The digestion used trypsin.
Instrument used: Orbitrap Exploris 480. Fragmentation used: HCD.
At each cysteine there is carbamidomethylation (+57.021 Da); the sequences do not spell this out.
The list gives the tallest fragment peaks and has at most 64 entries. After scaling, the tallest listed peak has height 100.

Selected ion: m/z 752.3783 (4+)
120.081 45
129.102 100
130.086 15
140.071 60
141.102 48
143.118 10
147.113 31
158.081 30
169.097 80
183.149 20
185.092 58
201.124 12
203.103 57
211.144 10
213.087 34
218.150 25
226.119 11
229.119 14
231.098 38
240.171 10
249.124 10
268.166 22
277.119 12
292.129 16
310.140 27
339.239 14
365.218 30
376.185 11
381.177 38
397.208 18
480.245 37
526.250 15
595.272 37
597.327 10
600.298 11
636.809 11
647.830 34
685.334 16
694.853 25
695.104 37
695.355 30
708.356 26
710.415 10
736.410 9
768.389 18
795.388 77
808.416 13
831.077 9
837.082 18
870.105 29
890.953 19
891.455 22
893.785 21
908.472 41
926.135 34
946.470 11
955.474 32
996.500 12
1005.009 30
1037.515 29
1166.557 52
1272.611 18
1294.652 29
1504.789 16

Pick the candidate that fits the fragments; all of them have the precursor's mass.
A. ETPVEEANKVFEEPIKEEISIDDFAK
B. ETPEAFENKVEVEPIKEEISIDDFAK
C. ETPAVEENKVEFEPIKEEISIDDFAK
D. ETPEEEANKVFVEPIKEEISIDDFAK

C, peptide ETPAVEENKVEFEPIKEEISIDDFAK.

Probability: 99%
Assignments: 129.102 is y1-H2O, 169.097 is internal PA, 795.388 is y7, 203.103 is a2, 1166.557 is y10, 141.102 is internal PA-CO, 120.081 is imm(F), 908.472 is y8, 381.177 is b4-H2O, 231.098 is b2, 595.272 is y5, 695.104 is y24 4+ 13C, 480.245 is y4, 213.087 is b2-H2O, 926.135 is y24 3+, 647.830 is y11 2+, 955.474 is y16 2+, 147.113 is y1, 695.355 is y24 4+ 13C2, 365.218 is y3, 1005.009 is y17 2+, 1037.515 is y9, 870.105 is y22 3+, 1294.652 is y11, 310.140 is b3-H2O, 708.356 is y6, 218.150 is y2, 694.853 is y24 4+, 891.455 is y15 2+ 13C, 268.166 is internal PAV, 893.785 is y23 3+, 183.149 is internal PI-CO, 890.953 is y15 2+, 397.208 is internal PAVE, 837.082 is y21 3+, 1504.789 is y13, 130.086 is y1-NH3, 526.250 is internal PAVEE, 339.239 is internal PIK, 229.119 is internal VE, 808.416 is y14-H2O 2+, 996.500 is y17-NH3 2+, 277.119 is internal EF, 201.124 is y2-NH3, 376.185 is internal VEF, 946.470 is y16-H2O 2+, 597.327 is internal PIKEE, 249.124 is internal EF-CO, 211.144 is internal PI